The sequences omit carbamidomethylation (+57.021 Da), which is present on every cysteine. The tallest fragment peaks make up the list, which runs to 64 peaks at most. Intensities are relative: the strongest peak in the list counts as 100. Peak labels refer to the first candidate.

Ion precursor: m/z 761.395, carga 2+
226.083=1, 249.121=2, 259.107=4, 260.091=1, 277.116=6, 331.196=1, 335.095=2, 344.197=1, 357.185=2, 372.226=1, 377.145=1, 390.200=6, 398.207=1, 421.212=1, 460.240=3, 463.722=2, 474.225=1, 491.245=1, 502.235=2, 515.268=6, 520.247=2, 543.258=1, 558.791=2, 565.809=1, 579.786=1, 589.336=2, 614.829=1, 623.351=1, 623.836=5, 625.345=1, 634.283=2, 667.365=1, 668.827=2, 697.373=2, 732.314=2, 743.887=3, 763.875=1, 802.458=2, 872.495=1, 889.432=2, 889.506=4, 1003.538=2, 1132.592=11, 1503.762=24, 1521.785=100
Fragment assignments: 331.20 [y3], 460.24 [y4], 802.46 [y7], 889.51 [y8], 1003.54 [y9], 1132.59 [y10], 277.12 [b2], 390.20 [b3], 614.83 [y11-NH3²⁺], 259.11 [b2-H2O], 249.12 [a2]
Putative peptide: EFIENSTLKESPK
Estimated confidence: 99%
Modified residues: none
Calculated mass: 1520.7722 Da
Cleavages seen: 7 of 12
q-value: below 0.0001
Neutral mass: 1520.775 Da
Order not fixed by the main ion series: E1-F2, T7-K9, S11-K13

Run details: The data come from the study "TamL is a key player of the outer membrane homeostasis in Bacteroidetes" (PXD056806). Sample from Flavobacterium johnsoniae. Sample details: medium: CYE medium. Peptides were produced with trypsin as the protease. Acquisition instrument: timsTOF Pro.